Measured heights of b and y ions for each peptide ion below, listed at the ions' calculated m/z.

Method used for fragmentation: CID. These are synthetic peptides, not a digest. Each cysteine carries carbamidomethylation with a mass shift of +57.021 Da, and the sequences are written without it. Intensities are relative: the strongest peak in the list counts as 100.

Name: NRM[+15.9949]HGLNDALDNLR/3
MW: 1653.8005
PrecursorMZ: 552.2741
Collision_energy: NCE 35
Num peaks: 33
175.119 6 y1
201.627 3 y3^2
209.597 3 b3^2
271.151 4 b2
278.126 10 b4^2
288.203 4 y2
306.637 25 b5^2
363.179 32 b6^2
402.246 31 y3
408.714 1 y7^2
418.187 4 b3
420.201 40 b7^2
465.736 6 y8^2
477.714 100 b8^2
513.233 57 b9^2
517.273 66 y4
522.278 13 y9^2
555.246 1 b4
569.775 10 b10^2
612.267 9 b5
619.318 10 y11^2
627.288 25 b11^2
630.357 72 y5
684.310 7 b12^2
692.836 6 y12^2
701.394 54 y6
725.351 13 b6
740.852 6 b13^2
770.886 4 y13^2
816.421 34 y7
930.464 38 y8
1043.548 4 y9
1100.569 7 y10

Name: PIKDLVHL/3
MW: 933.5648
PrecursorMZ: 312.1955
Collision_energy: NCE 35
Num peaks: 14
132.102 14 y1
211.144 7 b2
227.637 32 b4^2
241.160 2 y4^2
269.161 18 y2
284.179 6 b5^2
339.239 2 b3
362.721 12 y6^2
368.229 12 y3
402.242 100 b7^2
419.263 38 y7^2
454.266 2 b4
481.313 11 y4
596.340 3 y5

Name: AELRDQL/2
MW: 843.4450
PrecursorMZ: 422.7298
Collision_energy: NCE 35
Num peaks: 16
132.102 6 y1
201.087 45 b2
235.640 2 b4^2
260.160 2 y2
293.153 3 b5^2
314.171 8 b3
322.690 3 y5^2
357.182 25 b6^2
375.187 8 y3
387.211 8 y6^2
470.272 11 b4
531.289 23 y4
585.299 12 b5
644.373 100 y5
713.358 38 b6
773.415 2 y6

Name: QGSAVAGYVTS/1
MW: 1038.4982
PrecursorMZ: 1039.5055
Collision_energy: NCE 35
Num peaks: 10
443.225 4 b5
514.262 8 b6
526.251 4 y5
571.283 5 b7
597.288 17 y6
696.356 8 y7
734.347 58 b8
767.393 4 y8
833.415 100 b9
934.463 87 b10

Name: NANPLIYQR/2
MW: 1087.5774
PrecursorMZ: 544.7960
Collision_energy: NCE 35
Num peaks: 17
175.119 1 y1
186.087 23 b2
300.130 14 b3
303.178 5 y2
395.235 8 y6^2
397.183 1 b4
452.256 34 y7^2
466.241 32 y3
487.775 4 y8^2
510.267 5 b5
579.325 11 y4
623.351 16 b6
692.409 3 y5
786.414 3 b7
789.462 100 y6
903.505 29 y7
914.473 3 b8

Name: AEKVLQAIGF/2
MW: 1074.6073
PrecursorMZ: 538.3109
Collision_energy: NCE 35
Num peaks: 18
166.086 6 y1
201.087 2 b2
223.108 41 y2
329.182 4 b3
336.192 8 y3
370.719 4 b7^2
407.229 13 y4
427.261 17 b8^2
428.250 5 b4
455.771 6 b9^2
502.792 2 y9^2
648.372 5 y6
669.393 18 b6
740.430 14 b7
747.440 5 y7
853.514 100 b8
875.535 5 y8
910.536 10 b9

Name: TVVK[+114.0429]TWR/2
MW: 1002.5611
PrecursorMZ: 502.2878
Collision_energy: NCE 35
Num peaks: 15
175.119 3 y1
201.123 17 b2
271.668 1 b4^2
300.192 6 b3
352.696 2 y4^2
361.198 11 y2
402.230 100 y5^2
415.232 2 b6^2
451.764 3 y6^2
462.246 20 y3
542.330 9 b4
643.377 5 b5
704.384 26 y4
803.452 46 y5
829.457 4 b6

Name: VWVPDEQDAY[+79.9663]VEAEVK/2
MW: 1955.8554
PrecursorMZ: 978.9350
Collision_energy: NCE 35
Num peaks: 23
286.155 2 b2
385.223 3 b3
575.304 2 y5
674.372 3 y6
726.346 1 b6
738.301 1 y12^2
786.827 100 y13^2
836.361 30 y14^2
854.404 3 b7
917.402 4 y7
929.401 11 y15^2
969.431 17 b8
988.439 3 y8
1040.468 1 b9
1103.466 4 y9
1231.524 2 y10
1283.498 2 b10
1360.567 1 y11
1382.566 3 b11
1475.594 1 y12
1572.646 32 y13
1671.715 3 y14
1711.689 2 b14

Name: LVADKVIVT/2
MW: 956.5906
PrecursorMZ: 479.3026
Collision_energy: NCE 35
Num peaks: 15
213.160 34 b2
219.134 9 y2
284.197 3 b3
370.239 2 b7^2
399.224 2 b4
419.773 26 b8^2
422.761 1 y8^2
527.319 2 b5
559.381 2 y5
626.387 8 b6
674.408 6 y6
739.471 24 b7
745.445 100 y7
838.540 38 b8
844.514 2 y8

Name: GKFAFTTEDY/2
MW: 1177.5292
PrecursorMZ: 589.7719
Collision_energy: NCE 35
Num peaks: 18
182.081 22 y1
186.124 5 b2
297.108 25 y2
326.676 2 b6^2
333.192 5 b3
404.229 49 b4
426.151 12 y3
499.235 35 b9^2
527.198 36 y4
551.298 100 b5
628.246 81 y5
652.345 41 b6
753.393 12 b7
775.314 46 y6
846.352 4 y7
882.436 27 b8
993.420 15 y8
997.463 49 b9

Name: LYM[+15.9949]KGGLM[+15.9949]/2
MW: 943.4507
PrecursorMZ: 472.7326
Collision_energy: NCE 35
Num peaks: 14
166.053 6 y1
276.646 2 b4^2
277.155 24 b2
279.137 1 y2
334.659 2 y6^2
393.180 6 y4
416.191 32 y7^2
424.190 7 b3
521.275 18 y5
552.285 2 b4
666.328 2 b6
668.311 100 y6
779.412 13 b7
831.374 9 y7